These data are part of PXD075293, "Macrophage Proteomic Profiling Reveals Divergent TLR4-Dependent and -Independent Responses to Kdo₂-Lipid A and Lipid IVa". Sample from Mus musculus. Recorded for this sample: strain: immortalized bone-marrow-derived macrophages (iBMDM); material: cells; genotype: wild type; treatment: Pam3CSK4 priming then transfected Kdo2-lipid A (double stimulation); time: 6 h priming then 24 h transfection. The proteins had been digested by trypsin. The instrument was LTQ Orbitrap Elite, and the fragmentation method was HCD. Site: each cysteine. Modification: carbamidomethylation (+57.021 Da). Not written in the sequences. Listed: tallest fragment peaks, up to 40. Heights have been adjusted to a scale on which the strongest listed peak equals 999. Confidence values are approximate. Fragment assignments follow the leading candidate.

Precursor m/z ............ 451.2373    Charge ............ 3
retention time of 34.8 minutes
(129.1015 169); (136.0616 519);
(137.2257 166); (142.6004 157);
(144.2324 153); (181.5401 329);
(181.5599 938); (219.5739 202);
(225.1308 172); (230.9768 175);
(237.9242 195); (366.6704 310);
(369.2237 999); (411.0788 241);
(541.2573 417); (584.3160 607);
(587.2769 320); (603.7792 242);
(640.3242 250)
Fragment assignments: y3 = 369.2237; y5 = 584.3160; b5 = 541.2573; b6 = 640.3242
ID: DAKPEVQSQPPR (90%)
Mods: none; Calculated mass: 1350.6892 Da; Bonds covered: 4 of 11; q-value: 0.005; Protein match: Ras GTPase-activating protein-binding protein 2 (G3bp2, P97379); Position in protein: 279-290; Precursor neutral mass: 1350.690 Da; Residues whose order the peaks leave open: D1-E5, S8-Q9, P10-R12